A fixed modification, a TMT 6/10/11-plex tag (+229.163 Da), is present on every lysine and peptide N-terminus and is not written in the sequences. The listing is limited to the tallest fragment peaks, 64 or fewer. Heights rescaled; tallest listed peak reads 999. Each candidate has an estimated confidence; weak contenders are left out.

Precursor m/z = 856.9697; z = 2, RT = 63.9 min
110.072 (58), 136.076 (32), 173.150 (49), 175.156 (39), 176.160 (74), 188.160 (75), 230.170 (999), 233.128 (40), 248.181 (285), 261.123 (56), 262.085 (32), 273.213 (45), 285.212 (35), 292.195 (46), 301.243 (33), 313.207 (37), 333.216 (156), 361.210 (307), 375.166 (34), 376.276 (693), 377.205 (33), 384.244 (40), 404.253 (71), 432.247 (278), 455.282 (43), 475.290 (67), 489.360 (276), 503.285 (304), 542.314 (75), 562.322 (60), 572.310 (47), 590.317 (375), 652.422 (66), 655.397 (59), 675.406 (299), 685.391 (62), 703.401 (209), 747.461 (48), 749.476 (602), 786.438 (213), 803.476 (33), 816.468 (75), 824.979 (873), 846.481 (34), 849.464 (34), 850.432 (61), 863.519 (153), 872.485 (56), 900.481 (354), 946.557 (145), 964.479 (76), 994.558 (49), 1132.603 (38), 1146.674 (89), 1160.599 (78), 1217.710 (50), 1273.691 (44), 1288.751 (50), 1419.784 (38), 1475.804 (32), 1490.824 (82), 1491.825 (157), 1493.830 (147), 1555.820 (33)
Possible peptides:
* MAASIM[+15.9949]NPYIK [very strong]
Modified residues: oxidation on M6 | Calculated mass: 1711.9407 Da | Protein match: ATP synthase peripheral stalk subunit OSCP, mitochondrial (ATP5PO, A0A9L0SXV8) | Location: 88-98 | Measured neutral mass: 1711.925 Da
Identified fragments: 136.076 immonium Y; 230.170 cleaved tag; 233.128 internal-IM[+15.9949]-28; 261.123 internal-IM[+15.9949]; 262.085 internal-M[+15.9949]N; 333.216 a1; 361.210 b1; 375.166 internal-IM[+15.9949]N; 376.276 y1; 404.253 a2; 432.247 b2; 475.290 a3; 489.360 y2; 503.285 b3; 562.322 y7^2; 572.310 b4-18; 590.317 b4; 652.422 y3; 675.406 a5; 685.391 b5-18; 703.401 b5; 749.476 y4; 786.438 b6-64; 824.979 precursor-64^2; 850.432 b6; 863.519 y5; 900.481 b7-64; 946.557 y6-64; 964.479 b7; 1146.674 y8-64; 1160.599 b9-64; 1217.710 y9-64; 1273.691 b10-64; 1288.751 y10-64

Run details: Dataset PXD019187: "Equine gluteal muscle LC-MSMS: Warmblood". The sample comes from Equus caballus. Snap-frozen gluteal muscle in RIPA buffer; FASP trypsin digest; C18 desalting; TMT10 labelling, pooled; OFFGEL fractionation into 12 fractions; EASY-nLC 1200 C18 nano-LC; Q Exactive HF-X, top 20 HCD. The sample: strain: Warmblood; material: gluteus medius muscle; mixed groups: myofibrillar myopathy and control horses in one TMT10 set; extract: RIPA buffer protein extract, tryptic peptides. Enzymatic digestion was performed using trypsin.